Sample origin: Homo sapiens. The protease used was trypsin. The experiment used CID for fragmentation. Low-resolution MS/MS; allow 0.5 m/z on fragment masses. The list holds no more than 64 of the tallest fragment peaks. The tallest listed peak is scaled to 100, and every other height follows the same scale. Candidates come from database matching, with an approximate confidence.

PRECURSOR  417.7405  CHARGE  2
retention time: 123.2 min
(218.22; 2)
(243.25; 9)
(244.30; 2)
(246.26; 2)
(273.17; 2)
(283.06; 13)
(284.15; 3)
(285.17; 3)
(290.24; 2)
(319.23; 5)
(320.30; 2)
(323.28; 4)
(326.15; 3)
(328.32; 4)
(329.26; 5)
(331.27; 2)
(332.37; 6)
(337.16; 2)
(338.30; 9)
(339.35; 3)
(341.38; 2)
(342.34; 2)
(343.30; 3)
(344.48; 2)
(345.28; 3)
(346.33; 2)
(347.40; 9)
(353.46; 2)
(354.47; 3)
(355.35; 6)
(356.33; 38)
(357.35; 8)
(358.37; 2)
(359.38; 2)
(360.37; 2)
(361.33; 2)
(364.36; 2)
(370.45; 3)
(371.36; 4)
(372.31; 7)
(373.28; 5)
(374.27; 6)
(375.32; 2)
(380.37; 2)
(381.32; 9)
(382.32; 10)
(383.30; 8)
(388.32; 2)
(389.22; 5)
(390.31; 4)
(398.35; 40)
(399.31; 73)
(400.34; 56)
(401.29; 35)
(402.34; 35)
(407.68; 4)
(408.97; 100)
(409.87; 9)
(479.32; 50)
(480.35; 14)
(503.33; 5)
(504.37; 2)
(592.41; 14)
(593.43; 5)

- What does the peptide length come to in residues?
  7 residues.

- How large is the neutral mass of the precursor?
  Neutral mass: 833.466 Da; formula: (m/z − 1.00728) × 2.

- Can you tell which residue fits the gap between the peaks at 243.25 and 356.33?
  Subtraction gives 113.08, which matches the residue mass of leucine or isoleucine (L/I) (113.08).

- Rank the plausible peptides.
  1. EIIFNAK (0.95)

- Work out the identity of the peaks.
  408.97 parent-H2O^2 | 479.32 y(4) | 356.33 b(3) | 592.41 y(5) | 480.35 y(4) isotope | 243.25 b(2) | 338.30 b(3)-H2O | 357.35 b(3) isotope | 332.37 y(3) | 593.43 y(5) isotope | 503.33 b(4) | 328.32 a(3) | 218.22 y(2) | 504.37 b(4) isotope

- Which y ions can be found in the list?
  y2, y3, y4 and y5.

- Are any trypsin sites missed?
  Count: 0.

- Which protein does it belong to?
  Leucine-rich repeat transmembrane protein CCDC168 (CCDC168, Q8NDH2), residues 2289 to 2295.

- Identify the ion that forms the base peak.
  At m/z 408.97: parent-H2O^2, corresponding to the whole peptide after loss of water.